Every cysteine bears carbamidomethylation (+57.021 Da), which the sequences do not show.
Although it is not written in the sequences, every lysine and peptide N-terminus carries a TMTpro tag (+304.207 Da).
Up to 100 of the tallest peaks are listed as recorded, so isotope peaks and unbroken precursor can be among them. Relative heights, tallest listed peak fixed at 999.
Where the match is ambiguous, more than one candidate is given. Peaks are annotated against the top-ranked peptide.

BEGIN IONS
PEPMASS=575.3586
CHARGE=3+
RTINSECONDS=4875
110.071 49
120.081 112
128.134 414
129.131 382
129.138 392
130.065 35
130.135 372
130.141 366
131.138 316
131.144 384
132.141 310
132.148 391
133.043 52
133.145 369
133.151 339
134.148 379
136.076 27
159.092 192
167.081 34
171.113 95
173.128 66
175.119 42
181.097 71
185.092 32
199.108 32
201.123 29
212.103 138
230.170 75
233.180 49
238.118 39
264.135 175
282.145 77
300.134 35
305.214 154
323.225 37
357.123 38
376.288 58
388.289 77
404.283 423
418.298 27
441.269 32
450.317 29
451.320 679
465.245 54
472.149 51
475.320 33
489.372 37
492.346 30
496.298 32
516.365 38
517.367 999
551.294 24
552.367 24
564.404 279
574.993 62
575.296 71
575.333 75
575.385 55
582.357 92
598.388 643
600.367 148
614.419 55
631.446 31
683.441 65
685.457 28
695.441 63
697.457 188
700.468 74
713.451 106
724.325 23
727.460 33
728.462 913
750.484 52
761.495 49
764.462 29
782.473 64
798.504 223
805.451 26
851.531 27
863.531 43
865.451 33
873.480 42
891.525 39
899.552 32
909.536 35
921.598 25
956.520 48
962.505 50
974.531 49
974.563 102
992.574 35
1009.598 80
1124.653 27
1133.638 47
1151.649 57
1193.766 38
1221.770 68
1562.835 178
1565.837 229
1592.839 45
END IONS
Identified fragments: b(2) 517.37 | b(4) 728.46 | y(1) 451.32 | y(2) 598.39 | b(1) 404.28 | tag reporter 128.13 | tag reporter 129.14 | tag reporter 132.15 | tag reporter 131.14 | tag reporter 129.13 | tag reporter 134.15 | tag reporter 130.14 | tag reporter 133.15 | tag reporter 130.14 | tag reporter 133.15 | tag reporter 131.14 | tag reporter 132.14 | y(4) 798.50 | y(3) 697.46 | intact tag 305.21 | internal PN 212.10 | F immonium 120.08 | internal PT-CO 171.11 | b(7)-H2O 1009.60 | a(4) 700.47 | internal PT-H2O 181.10 | internal TV-CO 173.13 | a(1) 376.29 | b(3) 614.42 | a(2) 489.37 | b(6)-NH3 909.54 | internal PT 199.11 | y(5) 899.55 | internal TV 201.12
Top hit: VIPNPTTVFK [secure, 99%]
Modifications: only the fixed ones
Theoretical neutral mass: 1723.0529 Da
Matched intensity: 71%
Cleavages seen: 9 of 9
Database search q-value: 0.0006
Residues whose order the peaks leave open: none

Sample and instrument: The sample is from Rattus norvegicus. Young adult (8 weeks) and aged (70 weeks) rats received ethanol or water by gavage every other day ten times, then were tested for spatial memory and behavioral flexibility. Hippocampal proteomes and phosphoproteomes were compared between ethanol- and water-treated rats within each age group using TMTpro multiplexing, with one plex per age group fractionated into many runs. The sample: material: hippocampus; time: aged (70 weeks old at start); tmt mix: ethanol gavage and water gavage rats; fraction: 21. Proteins were subjected to digestion with trypsin. Instrument | Q Exactive HF.